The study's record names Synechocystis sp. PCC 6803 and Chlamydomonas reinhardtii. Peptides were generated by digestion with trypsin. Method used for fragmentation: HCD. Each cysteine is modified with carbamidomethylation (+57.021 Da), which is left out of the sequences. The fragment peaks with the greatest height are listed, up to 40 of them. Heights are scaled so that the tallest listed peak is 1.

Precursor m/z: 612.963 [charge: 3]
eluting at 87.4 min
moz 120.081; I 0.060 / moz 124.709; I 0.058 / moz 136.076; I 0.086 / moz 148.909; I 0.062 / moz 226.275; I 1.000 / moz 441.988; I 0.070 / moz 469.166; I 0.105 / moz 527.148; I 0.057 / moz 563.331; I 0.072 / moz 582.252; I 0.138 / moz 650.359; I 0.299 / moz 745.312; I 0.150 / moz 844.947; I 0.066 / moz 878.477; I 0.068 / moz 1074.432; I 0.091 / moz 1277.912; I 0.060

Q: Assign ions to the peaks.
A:
  563.331 y4
  650.359 y5
  878.477 y7
  469.166 b4
  582.252 b5
  745.312 b6
  1074.432 b9
  120.081 imm F
  136.076 imm Y

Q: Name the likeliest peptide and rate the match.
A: TDHDIYVDDISFLQR
Probability correct: 0.99

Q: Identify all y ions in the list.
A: y4, y5 and y7.